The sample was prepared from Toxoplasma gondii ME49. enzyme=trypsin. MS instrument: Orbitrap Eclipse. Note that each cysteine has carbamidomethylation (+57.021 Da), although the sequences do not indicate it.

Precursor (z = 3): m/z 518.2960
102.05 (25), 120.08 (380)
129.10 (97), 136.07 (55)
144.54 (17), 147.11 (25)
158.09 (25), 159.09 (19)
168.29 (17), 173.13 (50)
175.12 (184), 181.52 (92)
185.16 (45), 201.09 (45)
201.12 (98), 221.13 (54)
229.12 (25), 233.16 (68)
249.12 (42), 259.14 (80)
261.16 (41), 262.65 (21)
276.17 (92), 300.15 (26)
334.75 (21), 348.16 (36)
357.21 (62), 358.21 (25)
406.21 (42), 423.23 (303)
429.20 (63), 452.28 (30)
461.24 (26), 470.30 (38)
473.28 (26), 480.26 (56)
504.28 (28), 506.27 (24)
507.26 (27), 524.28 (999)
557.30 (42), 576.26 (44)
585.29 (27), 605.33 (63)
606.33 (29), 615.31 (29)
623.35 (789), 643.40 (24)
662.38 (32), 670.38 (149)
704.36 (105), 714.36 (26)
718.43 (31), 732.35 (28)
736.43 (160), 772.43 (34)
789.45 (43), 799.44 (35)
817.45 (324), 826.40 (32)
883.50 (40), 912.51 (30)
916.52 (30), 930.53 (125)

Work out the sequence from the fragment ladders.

The precursor at m/z 518.2960 with charge 3+ has a neutral mass of 1551.866 Da.

For the y series, read from the C-terminus and start from water plus a proton (19.018):
y1 175.12: +156.10 = R
y2 276.17: +101.05 = T
y3 423.23: +147.06 = F
y4 524.28: +101.05 = T
y5 623.35: +99.07 = V
y6 736.43: +113.08 = L/I
y7 883.50: +147.07 = F
Gap from the last y ion to MH+: 669.37 = unidentified residues

Start at 1.007 (a proton) and follow the b series from the N-terminus:
b? 357.21: +356.20 = unidentified residues
b? 470.30: +113.09 = L/I
b? 670.38: +200.08 = a gap that fits A + E (order open)
b? 817.45: +147.07 = F
b? 930.53: +113.08 = L/I

Together the steps give [356.20]L[200.08]FLVTFTR, with each open stretch written as its mass. Mass does not tell L from I, so L stands for either.

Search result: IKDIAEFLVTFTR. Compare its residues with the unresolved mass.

IKD weighs 356.206, for the gap of 356.20.
AE weighs 200.080, for the gap of 200.08.
Total: 1551.866 Da calculated, 1551.866 Da from the precursor.

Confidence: 98%
Identified fragments:
102.05: imm(E)
120.08: imm(F)
158.09: y1-NH3+
173.13: internal VT-CO
175.12: y1+
201.09: internal AE
201.12: internal VT
221.13: internal TF-CO
229.12: internal DI
233.16: internal FL-CO
249.12: internal TF
259.14: y2-NH3+
261.16: internal FL
262.65: y4++
276.17: y2+
300.15: internal DIA
348.16: internal AEF
357.21: b3+
406.21: y3-NH3+
423.23: y3+
429.20: internal DIAE
470.30: b4+
506.27: y4-H2O+
507.26: y4-NH3+
524.28: y4+
605.33: y5-H2O+
606.33: y5-NH3+
623.35: y5+
670.38: b6+
718.43: y6-H2O+
736.43: y6+
789.45: a7+
799.44: b7-H2O+
817.45: b7+
883.50: y7+
930.53: b8+